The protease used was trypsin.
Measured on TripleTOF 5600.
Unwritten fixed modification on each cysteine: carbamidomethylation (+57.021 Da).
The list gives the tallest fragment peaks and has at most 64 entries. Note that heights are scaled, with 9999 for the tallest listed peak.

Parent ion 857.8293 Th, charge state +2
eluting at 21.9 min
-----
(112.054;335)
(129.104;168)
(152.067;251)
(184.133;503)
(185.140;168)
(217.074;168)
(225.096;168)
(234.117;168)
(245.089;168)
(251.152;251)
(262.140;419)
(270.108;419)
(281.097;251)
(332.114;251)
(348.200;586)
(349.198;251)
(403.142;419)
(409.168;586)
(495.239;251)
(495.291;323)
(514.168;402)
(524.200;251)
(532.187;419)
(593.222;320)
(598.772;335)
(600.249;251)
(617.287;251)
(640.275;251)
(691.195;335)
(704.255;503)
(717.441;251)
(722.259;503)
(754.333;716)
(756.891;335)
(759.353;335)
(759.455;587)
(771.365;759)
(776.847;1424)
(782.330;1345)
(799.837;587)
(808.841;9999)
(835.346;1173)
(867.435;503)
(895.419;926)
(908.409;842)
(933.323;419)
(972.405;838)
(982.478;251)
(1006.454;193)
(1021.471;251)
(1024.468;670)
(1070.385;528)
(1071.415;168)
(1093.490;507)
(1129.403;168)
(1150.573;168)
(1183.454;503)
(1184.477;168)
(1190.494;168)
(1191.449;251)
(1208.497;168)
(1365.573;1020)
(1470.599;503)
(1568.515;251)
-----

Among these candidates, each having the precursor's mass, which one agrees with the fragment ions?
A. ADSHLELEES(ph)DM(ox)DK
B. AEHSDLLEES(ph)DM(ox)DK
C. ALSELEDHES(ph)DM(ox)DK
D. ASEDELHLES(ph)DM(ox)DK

D fits best.

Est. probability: 0.99
Fragment matches:
  262.140 y2
  270.108 b3-H2O
  403.142 b4
  409.168 y3
  514.168 b5-H2O
  524.200 y4
  532.187 b5
  593.222 y5-H3PO4
  691.195 y5
  722.259 y6-H3PO4
  754.333 a7
  782.330 b7
  808.841 prec-H3PO4²⁺
  835.346 y7-H3PO4
  895.419 b8
  933.323 y7
  972.405 y8-H3PO4
  1006.454 b9-H2O
  1024.468 b9
  1070.385 y8
  1093.490 b10-H3PO4
  1183.454 y9
  1191.449 b10
  1208.497 b11-H3PO4
  1568.515 b13